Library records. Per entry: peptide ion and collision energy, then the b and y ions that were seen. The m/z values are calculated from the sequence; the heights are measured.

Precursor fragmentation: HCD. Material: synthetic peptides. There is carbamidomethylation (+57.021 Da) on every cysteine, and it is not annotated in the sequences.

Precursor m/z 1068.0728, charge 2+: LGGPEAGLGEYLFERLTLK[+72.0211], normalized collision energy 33
171.11 32 "b2";
228.13 125 "b3";
325.19 39 "b4";
454.23 434 "b5";
525.27 999 "b6";
582.29 70 "b7";
695.37 66 "b8";
752.39 223 "b9";
902.47 52 "b17^2+";
978.56 93 "y7"

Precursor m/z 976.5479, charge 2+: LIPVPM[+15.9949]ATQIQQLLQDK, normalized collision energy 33
147.11 106 "y1";
227.18 239 "b2";
262.14 124 "y2";
324.23 145 "b3";
390.20 150 "y3";
503.28 206 "y4";
616.37 132 "y5";
744.43 102 "y6";
765.40 999 "y13^2+";
872.48 225 "y7";
985.57 187 "y8";
1113.63 156 "y9";
1214.67 212 "y10";
1285.71 270 "y11";
1432.75 51 "y12";
1529.80 280 "y13"

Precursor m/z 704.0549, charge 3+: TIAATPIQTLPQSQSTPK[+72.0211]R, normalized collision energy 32
175.12 257 "y1";
215.14 389 "b2";
236.65 50 "y3^2+";
286.18 154 "b3";
357.21 140 "b4";
375.24 29 "y2";
458.26 82 "b5";
472.29 207 "y3";
502.26 8 "y8^2+";
550.79 425 "y9^2+";
555.31 46 "b6";
573.34 123 "y4";
660.37 239 "y5";
668.40 38 "b7";
721.88 7 "y12^2+";
788.43 130 "y6";
796.46 45 "b8";
826.95 26 "y14^2+";
875.46 301 "y7";
877.48 84 "y15^2+";
897.50 35 "b9";
1003.52 76 "y8";
1100.57 999 "y9";
1213.65 22 "y10";
1314.70 46 "y11";
1442.76 26 "y12"

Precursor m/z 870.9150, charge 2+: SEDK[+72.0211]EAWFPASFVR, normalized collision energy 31
175.12 596 "y1";
217.08 98 "b2";
274.19 42 "y2";
332.11 237 "b3";
508.29 95 "y4";
532.22 165 "b4";
579.32 141 "y5";
605.31 126 "y10^2+";
676.38 999 "y6";
823.45 669 "y7";
827.40 147 "y13^2+";
918.38 14 "b7";
1009.53 422 "y8";
1065.45 76 "b8";
1080.56 465 "y9";
1209.61 283 "y10"

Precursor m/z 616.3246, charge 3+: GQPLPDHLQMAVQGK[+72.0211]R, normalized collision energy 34
175.12 166 "y1";
186.09 400 "b2";
283.14 83 "b3";
375.24 24 "y2";
432.26 158 "y3";
560.32 231 "y4";
620.33 234 "y10^2+";
659.38 204 "y5";
677.85 55 "y11^2+";
726.37 999 "y12^2+";
730.42 242 "y6";
782.92 171 "y13^2+";
831.44 345 "y14^2+";
861.46 321 "y7";
895.47 32 "y15^2+";
989.52 475 "y8";
1102.60 286 "y9";
1239.66 118 "y10";
1354.69 52 "y11";
1451.74 180 "y12"

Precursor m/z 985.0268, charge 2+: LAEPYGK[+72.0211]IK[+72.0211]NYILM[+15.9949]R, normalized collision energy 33
175.12 314 "y1";
185.13 798 "b2";
314.17 117 "b3";
322.15 284 "y2";
411.22 84 "b4";
435.24 567 "y3";
548.32 285 "y4";
574.29 36 "b5";
669.88 51 "y9^2+";
711.39 257 "y5";
825.43 608 "y6";
828.44 569 "y12^2+";
831.42 200 "b7";
944.51 92 "b8";
1025.54 999 "y7";
1138.63 929 "y8";
1338.74 263 "y9";
1395.77 736 "y10";
1421.73 36 "b11";
1558.83 230 "y11";
1655.88 316 "y12"

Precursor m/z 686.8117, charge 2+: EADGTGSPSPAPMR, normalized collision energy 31
175.12 419 "y1";
201.09 188 "b2";
306.16 36 "y2";
316.11 33 "b3";
373.14 64 "b4";
378.20 65 "y7^2+";
403.21 304 "y3";
474.18 12 "b5";
474.25 27 "y4";
531.20 28 "b6";
571.30 300 "y5";
586.77 63 "y12^2+";
618.24 27 "b7";
658.33 113 "y6";
755.39 999 "y7";
842.42 61 "y8";
899.44 269 "y9";
1057.51 23 "y11";
1172.54 64 "y12"

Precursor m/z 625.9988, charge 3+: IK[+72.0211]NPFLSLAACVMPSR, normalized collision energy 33
175.12 246 "y1";
262.15 34 "y2";
314.21 239 "b2";
336.69 195 "b5^2+";
359.20 833 "y3";
393.23 268 "b6^2+";
428.25 738 "b3";
436.75 283 "b7^2+";
490.24 999 "y4";
493.29 109 "b8^2+";
525.30 229 "b4";
528.81 137 "b9^2+";
589.31 871 "y5";
672.37 511 "b5";
785.46 206 "b6";
872.49 335 "b7";
985.57 49 "b8";
1056.61 38 "b9"